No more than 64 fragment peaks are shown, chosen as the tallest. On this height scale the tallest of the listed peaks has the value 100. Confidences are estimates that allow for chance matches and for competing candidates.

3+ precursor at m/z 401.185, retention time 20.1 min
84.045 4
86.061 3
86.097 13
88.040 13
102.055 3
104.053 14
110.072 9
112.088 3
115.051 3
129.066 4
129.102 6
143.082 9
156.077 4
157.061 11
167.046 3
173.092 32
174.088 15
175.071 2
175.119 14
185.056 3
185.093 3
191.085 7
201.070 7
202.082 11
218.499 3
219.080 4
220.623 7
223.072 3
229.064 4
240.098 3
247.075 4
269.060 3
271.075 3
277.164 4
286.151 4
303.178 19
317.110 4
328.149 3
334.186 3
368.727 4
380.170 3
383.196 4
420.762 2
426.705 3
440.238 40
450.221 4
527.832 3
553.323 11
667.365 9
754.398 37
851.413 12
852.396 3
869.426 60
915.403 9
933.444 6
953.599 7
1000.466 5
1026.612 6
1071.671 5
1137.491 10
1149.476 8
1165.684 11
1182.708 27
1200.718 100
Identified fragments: y1 +R at 175.119 | y2 +Q at 303.178 | y3 +H at 440.238 | y3++ at 220.623 | y4 +I at 553.323 | y4++ at 277.164 | y5 +N at 667.365 | y5++ at 334.186 | y6 +S at 754.398 | y7 +D at 869.426 | y8 +M at 1000.466 | b2 +NS at 202.082 | y2-NH3 at 286.151 | y7-H2O at 851.413 | y7-NH3 at 852.396 | y7-NH3++ at 426.705 | b2-NH3 at 185.056 | a2 at 174.088 | internal-SM-CO at 191.085 | internal-SM-H2O at 201.070 | internal-SM at 219.080 | internal-MD at 247.075 | internal-DSN at 317.110 | immonium Q-NH3 at 84.045 | immonium L/I at 86.097 | immonium D at 88.040 | immonium M at 104.053 | immonium H at 110.072 | immonium R-NH3 at 112.088
Suggested sequence: NSMDSNIHQR
Assignment confidence: 0.99
Other candidates: none found
Mods: none
Molecular formula: C46H76N18O18S
Theoretical neutral mass: 1200.5306 Da
Intensity explained: 52%
Cleavages seen: 8 of 9
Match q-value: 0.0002
From protein: Neogenin (NEO1, Q92859)
Protein positions: 1202-1211
Observed mass: 1200.533 Da
Residues the ladder does not order: N1-S2

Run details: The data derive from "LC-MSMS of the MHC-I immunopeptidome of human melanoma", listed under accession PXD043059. The analysed material came from Homo sapiens. Recorded for this sample: extract: MHC class I immunoprecipitated peptides. Undigested sample; no protease applied. The instrument in this experiment was orbitrap.